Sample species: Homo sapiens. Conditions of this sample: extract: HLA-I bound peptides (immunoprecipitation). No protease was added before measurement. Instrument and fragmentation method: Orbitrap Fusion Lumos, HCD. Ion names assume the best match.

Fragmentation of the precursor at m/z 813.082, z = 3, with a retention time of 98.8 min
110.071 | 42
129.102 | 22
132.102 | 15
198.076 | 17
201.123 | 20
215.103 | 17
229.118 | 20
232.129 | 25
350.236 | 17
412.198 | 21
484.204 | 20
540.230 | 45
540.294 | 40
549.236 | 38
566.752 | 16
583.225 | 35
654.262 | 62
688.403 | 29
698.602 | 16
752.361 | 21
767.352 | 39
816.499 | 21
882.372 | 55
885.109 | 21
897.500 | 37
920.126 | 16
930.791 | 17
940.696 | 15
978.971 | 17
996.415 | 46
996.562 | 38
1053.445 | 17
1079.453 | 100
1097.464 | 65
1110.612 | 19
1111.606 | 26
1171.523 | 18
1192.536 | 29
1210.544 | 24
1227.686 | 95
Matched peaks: 232.129 = y2 +NV | 688.403 = y6 | 816.499 = y7 +K | 1227.686 = y11 | 583.225 = b5 | 654.262 = b6 +A | 767.352 = b7 +L | 882.372 = b8 +D | 996.415 = b9 +N | 1097.464 = b10 +T | 549.236 = b10^2+ | 1210.544 = b11 +L | 215.103 = y2-NH3 | 1079.453 = b10-H2O | 540.230 = b10-H2O^2+ | 1192.536 = b11-H2O | 201.123 = int. LD-CO | 229.118 = int. LD | 412.198 = int. PAGW | 540.294 = int. PAGWK | 110.071 = Imm-H
Candidate sequences:
  (pyro)-QNHGYALDNTLPAGWKPLFVNV, 90%
Calculated monoisotopic mass: 2436.2226 Da
Bond coverage: 10 of 21
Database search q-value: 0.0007
From protein: Carbamoyl-phosphate synthase [ammonia], mitochondrial (CPS1, P31327)
Position in protein: 335-356
Organism: Homo sapiens
Precursor neutral mass: 2436.224 Da
Stretches of unproven order: Q1-Y5, P12-W15, P17-V20, N21-V22